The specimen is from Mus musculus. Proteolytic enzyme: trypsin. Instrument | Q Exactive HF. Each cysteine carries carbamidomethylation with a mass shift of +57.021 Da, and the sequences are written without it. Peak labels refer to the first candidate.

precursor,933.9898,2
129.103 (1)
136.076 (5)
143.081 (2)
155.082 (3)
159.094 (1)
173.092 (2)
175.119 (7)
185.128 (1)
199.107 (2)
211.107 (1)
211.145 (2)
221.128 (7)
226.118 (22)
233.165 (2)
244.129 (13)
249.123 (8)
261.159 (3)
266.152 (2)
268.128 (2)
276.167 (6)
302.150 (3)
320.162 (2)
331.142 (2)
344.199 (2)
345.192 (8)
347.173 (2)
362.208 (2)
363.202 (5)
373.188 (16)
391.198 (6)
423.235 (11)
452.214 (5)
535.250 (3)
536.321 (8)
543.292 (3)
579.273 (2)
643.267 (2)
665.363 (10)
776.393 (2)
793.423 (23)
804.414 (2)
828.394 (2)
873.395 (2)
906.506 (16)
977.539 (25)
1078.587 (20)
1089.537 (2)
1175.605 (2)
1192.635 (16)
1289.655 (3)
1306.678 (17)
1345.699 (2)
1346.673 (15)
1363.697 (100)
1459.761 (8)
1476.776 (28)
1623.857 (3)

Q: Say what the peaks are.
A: {"y1": 175.12, "y2": 276.17, "y3": 423.24, "y4": 536.32, "y5": 665.36, "y6": 793.42, "y7": 906.51, "y8": 977.54, "y9": 1078.59, "y10": 1192.64, "y11": 1306.68, "y12": 1363.70, "y13": 1476.78, "y14": 1623.86, "b2": 143.08, "b3": 244.13, "b4": 391.20, "y6-17": 776.39, "y10-17": 1175.61, "y11-17": 1289.66, "y12-18": 1345.70, "y12-17": 1346.67, "y13-17": 1459.76, "b3-18": 226.12, "b4-18": 373.19, "b6-18": 543.29, "a4": 363.20, "AT-18 internal": 155.08, "AT internal": 173.09, "AI internal": 185.13, "TF-28 internal": 221.13, "FL-28 internal": 233.17, "TF internal": 249.12, "FL internal": 261.16, "ATF-18 internal": 302.15, "ATF internal": 320.16, "TFL-18 internal": 344.20, "TFL internal": 362.21}

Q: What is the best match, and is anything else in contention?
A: {"AATFLGNNTAIQELFTR": 0.99}